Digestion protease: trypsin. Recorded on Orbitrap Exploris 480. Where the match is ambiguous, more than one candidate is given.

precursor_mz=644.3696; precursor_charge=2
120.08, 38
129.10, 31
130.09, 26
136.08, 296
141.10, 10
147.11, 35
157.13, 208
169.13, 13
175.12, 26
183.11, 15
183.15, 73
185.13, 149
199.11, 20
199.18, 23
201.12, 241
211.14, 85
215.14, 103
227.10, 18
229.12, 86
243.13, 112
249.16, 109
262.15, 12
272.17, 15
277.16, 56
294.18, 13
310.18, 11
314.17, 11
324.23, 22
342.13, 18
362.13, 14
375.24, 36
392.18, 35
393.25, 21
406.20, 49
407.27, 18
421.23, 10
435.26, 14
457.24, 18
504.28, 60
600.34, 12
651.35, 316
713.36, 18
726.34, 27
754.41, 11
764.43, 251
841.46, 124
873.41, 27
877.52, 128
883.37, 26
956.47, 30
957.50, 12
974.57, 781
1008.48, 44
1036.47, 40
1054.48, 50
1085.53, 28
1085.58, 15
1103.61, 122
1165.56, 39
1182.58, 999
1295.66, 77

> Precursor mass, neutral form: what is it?
First m/z − 1.00728, then × 2: 1286.725 Da.

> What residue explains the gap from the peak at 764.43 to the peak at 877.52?
Spacing 113.09 -> leucine or isoleucine (L/I), residue mass 113.08.

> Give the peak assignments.
y1 +R (175.12), y2 +S (262.15), y3 +L (375.24), y4 +E (504.28), y5 +F (651.35), y6 +I (764.43), y7 +L (877.52), y8 +P (974.57), y9 +E (1103.61), b2 +AL (185.13), b3 +E (314.17), y10-NH3++ (600.34), a2 (157.13), internal LS-H2O (183.11), internal PL-CO (183.15), internal EP-CO (199.11), internal LS (201.12), internal PL (211.14), internal LE-CO (215.14), internal EP (227.10), internal LE (243.13), internal PLI (324.23), imm. F (120.08)

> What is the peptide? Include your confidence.
ALEPLIFELSR
How sure: 99%
Another precursor seems to contribute: DLYIEIPEDIRDFYK (3+), giving y1 (147.11), b2 (229.12), y2 (310.18), b3 (392.18), y3 (457.24), y6 (841.46), y8 (1085.53), y9 (1182.58), y10 (1295.66)